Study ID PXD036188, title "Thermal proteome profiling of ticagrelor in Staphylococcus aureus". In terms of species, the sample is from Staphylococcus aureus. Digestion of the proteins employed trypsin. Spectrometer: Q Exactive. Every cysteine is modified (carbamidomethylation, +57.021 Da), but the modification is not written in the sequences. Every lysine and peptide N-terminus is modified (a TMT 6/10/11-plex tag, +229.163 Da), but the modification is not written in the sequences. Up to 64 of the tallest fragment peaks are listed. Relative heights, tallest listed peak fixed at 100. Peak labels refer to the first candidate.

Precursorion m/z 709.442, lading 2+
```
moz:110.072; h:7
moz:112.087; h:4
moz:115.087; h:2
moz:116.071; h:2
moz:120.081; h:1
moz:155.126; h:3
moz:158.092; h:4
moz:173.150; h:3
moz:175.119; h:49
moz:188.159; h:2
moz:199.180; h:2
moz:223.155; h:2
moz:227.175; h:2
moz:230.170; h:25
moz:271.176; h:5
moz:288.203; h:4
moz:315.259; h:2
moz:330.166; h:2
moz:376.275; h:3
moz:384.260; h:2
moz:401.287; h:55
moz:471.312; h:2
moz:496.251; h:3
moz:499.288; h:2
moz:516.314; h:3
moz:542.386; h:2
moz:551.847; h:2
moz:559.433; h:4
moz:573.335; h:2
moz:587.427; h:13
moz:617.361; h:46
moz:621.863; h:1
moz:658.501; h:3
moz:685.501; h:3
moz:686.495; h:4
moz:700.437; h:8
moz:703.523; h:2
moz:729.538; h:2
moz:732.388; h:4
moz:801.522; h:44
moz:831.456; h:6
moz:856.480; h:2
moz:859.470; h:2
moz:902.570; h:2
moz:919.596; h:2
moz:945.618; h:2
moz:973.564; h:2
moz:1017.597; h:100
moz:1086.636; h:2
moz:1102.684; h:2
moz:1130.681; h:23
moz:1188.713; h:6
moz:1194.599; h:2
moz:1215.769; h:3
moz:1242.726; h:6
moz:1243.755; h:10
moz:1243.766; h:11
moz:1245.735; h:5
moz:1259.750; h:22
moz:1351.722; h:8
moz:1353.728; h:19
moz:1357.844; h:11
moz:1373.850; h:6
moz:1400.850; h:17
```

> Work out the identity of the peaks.
y(1)+ +R = 175.119, y(2)+ +L = 288.203, y(3)+ +I = 401.287, y(4)+ +D = 516.314, y(5)+ +T = 617.361, y(6)+ +D = 732.388, y(7)+ +V = 831.456, b(1)+ +K = 587.427, b(2)+ +V = 686.495, b(3)+ +D = 801.522, b(4)+ +T = 902.570, b(5)+ +D = 1017.597, b(6)+ +I = 1130.681, b(7)+ +L = 1243.766, y(1)-NH3+ = 158.092, y(2)-NH3+ = 271.176, y(3)-NH3+ = 384.260, y(4)-NH3+ = 499.288, a(1)+ = 559.433, a(2)+ = 658.501, a(6)+ = 1102.684, a(7)+ = 1215.769, p-H2O++ = 700.437, internal-IL-CO = 199.180, internal-IL = 227.175, internal-TDI = 330.166, imm(R-NH3) = 112.087, cleaved tag = 230.170

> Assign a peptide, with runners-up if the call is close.
KVDTDILR - confident, 99%

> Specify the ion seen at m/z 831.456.
m/z 831.456 is labelled y(7)+, which refers to the last 7 residues (VDTDILR), charge 1+.

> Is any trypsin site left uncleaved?
No cut occurred after K1, so the count is 1.